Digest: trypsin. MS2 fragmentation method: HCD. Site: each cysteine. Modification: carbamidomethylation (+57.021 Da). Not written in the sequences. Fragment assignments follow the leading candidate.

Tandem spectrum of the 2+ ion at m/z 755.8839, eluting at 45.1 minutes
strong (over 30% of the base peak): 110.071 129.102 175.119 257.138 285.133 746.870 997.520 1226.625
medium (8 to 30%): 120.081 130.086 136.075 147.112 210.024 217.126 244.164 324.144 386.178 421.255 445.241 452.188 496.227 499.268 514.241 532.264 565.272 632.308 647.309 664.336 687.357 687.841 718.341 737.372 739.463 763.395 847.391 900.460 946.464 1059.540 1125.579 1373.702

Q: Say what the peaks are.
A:
175.119  y1 +R
421.255  y3 +FV
664.336  y5 +QD
763.395  y6 +V
900.460  y7 +H
997.520  y8 +P
499.268  y8(2+)
1125.579  y9 +Q
1226.625  y10 +T
1373.702  y11 +F
687.357  y11(2+)
285.133  b2 +HF
386.178  b3 +T
514.241  b4 +Q
647.309  y5-NH3
496.227  b4-H2O
257.138  a2
746.870  p-H2O(2+)
110.071  imm. H
120.081  imm. F

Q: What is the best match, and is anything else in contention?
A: HFTQPHVQDFVR
Confidence in the match: 99%
Competing matches: -

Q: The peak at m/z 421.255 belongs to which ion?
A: The signal at m/z 421.255 is annotated y3: the last 3 residues (FVR), charge 1+.

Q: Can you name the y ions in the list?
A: y1, y3, y5, y6, y7, y8, y9, y10 and y11.

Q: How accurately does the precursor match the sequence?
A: Compared with the calculated m/z (755.8811), the error amounts to +3.7 ppm.

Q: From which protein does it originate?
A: Malonate--CoA ligase ACSF3, mitochondrial (Acsf3, Q3URE1), residues 307 to 318.